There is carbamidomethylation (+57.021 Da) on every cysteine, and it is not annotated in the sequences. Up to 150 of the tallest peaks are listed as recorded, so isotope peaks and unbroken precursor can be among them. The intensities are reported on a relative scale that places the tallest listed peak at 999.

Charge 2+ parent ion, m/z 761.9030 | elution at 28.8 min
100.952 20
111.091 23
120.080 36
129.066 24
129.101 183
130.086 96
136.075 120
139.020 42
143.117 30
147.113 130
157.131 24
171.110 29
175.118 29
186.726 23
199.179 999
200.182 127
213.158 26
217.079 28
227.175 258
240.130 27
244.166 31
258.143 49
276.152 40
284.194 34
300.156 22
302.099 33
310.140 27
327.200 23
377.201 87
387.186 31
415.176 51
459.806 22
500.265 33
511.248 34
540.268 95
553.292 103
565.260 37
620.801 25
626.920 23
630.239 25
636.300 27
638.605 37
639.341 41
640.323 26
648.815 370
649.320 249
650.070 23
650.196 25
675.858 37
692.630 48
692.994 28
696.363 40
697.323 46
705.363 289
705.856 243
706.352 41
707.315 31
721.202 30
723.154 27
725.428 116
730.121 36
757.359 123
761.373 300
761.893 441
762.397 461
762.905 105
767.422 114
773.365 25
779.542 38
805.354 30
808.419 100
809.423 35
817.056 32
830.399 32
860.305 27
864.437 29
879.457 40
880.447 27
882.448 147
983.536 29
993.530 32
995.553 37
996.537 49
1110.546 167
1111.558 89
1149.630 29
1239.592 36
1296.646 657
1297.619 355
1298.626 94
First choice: IIGEDIDKVYTEK - high, 99%
PTMs: none; Formula: C68H111N15O24; Calculated monoisotopic mass: 1521.7926 Da; Precursor error: -0.8 ppm; Intensity explained: 54%; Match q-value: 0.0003; Protein: Phosphoglucomutase (pgcA, P18159); Species: Bacillus subtilis; Measured neutral mass: 1521.791 Da
Interpreted peaks: 199.179 = a2 | 1296.646 = y11 | 648.815 = y11++ | 705.363 = y12++ | 227.175 = b2 | 649.320 = y11++ 13C | 129.101 = y1-H2O | 1110.546 = y9 | 882.448 = y7 | 147.113 = y1 | 200.182 = a2 13C | 136.075 = imm(Y) | 767.422 = y6 | 130.086 = y1-NH3 | 540.268 = y4 | 1111.558 = y9 13C | 377.201 = y3 | 258.143 = y2-H2O | 639.341 = y5 | 696.363 = y12-H2O++ | 276.152 = y2 | 995.553 = y8 | 1239.592 = y10 | 284.194 = b3 | 302.099 = internal-GED | 143.117 = internal-IG-CO | 864.437 = y7-H2O | 983.536 = b9 | 171.110 = internal-IG | 300.156 = internal-IGE

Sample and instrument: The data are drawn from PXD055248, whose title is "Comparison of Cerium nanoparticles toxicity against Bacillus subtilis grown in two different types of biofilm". The sample was taken from Bacillus subtilis. The protein sample was treated with trypsin for digestion. The mass spectrometer used for acquisition was Q Exactive.